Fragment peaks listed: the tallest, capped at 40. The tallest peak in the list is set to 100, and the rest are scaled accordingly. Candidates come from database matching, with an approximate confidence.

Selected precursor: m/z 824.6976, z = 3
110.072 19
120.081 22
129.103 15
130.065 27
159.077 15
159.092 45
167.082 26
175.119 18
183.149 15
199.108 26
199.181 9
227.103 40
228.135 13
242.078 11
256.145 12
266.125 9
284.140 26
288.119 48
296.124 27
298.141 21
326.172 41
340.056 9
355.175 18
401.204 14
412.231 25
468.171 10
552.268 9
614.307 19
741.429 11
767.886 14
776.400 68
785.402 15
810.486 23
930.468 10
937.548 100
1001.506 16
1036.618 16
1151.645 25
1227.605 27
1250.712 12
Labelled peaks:
imm(H)	110.07
imm(F)	120.08
y1-H2O+	129.10
imm(W)	159.09
b3-H3PO4+	242.08
internal APE	298.14
internal PLD	326.17
b3+	340.06
internal PWA	355.18
y3+	412.23
b5-H3PO4+	468.17
internal PEPLD	552.27
y10++	614.31
y7+	930.47
y8+	1001.51
y10+	1227.61
Suggested sequence: DGS(+79.97)PEPLDPWAPEAFEEIHQK (90%)
Mass error: +1.1 ppm
Share of listed intensity explained: 34%
Backbone bonds with an ion: 5 of 20
Protein's organism: Neurospora crassa
Observed mass: 2471.071 Da
Order not shown by the fragments: D1-S3, P4-A11, P12-E13, F15-I18, H19-K21

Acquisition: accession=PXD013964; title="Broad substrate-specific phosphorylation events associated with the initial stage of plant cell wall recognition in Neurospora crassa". Origin (species): Neurospora crassa. The study asks how Neurospora crassa changes protein phosphorylation in the first minutes after sensing plant cell wall-related sugars. Sucrose-grown wild-type mycelium was starved briefly, then shifted for 2 min to D-galacturonic acid plus L-rhamnose, D-glucose, D-xylose, cellobiose or glucomannodextrins, or kept for 1 h without carbon, with 4 biological replicates. Global proteome and IMAC-enriched phosphoproteome were measured label-free. The sample: strain: FGSC 2489; genotype: wild type; medium: Vogel's salts, pre-grown on 2% sucrose; treatment: cellobiose; dose: 0.5%; time: 2 minute; extract: IMAC phosphopeptide enrichment. Protein digestion was performed with trypsin. The data come from Q Exactive.